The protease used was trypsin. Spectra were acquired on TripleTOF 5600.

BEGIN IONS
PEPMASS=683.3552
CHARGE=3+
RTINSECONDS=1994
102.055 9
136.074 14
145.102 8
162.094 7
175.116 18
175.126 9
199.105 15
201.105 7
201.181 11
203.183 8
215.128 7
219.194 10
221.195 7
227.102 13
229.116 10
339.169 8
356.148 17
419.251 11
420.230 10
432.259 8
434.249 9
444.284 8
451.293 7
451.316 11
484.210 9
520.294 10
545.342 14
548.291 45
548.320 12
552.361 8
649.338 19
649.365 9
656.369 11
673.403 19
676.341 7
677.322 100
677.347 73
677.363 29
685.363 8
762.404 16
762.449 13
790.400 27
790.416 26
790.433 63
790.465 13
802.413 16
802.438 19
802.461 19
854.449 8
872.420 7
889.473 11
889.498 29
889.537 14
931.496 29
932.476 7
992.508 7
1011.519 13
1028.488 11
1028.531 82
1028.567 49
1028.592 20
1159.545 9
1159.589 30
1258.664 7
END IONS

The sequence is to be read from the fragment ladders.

The precursor's neutral mass is 2047.044 Da, given m/z 683.3552 and charge 3+.

With water plus a proton (19.018) as the starting point, the y ladder from the C-terminus reads:
y1 175.116: +156.098 = R
y 444.284: +269.168 = a gap that fits L/I + R (order open)
y 545.342: +101.058 = T
y 673.403: +128.061 = Q
y 802.438: +129.035 = E
y 931.496: +129.058 = E
y 1028.531: +97.035 = P
y 1159.589: +131.058 = M
y 1258.664: +99.075 = V
From the end of the y ladder to the whole peptide (MH+): 789.39 = a gap that this step does not resolve

b ladder, starting at 1.007 for a proton, read from the N-terminus:
b1 419.251: +418.244 = N with the terminal +304.21
b2 548.291: +129.040 = E
b3 677.347: +129.056 = E
b4 790.433: +113.086 = L/I
b5 889.498: +99.065 = V

Sequence with mass gaps: [iTRAQ8plex]-NEELVMPEEQT{269.168}R. L stands for leucine or isoleucine, which have the same mass.

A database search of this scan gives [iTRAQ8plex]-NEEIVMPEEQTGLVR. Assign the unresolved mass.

269.168 = GLV (calculated 269.174)
Whole peptide: calculated 2047.056 Da, measured 2047.044.

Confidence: high, 99%
Ions assigned: 102.055 immonium E; 175.116 y1+; 227.102 int(PE); 356.148 int(PEE); 419.251 b1+; 444.284 y4+; 484.210 int(PEEQ); 520.294 a2+; 545.342 y5+; 548.291 b2+; 649.338 a3+; 656.369 y6-NH3+; 673.403 y6+; 677.347 b3+; 677.363 precursor-H2O+++; 790.433 b4+; 802.438 y7+; 889.498 b5+; 931.496 y8+; 1011.519 y9-NH3+; 1028.531 y9+; 1159.589 y10+; 1258.664 y11+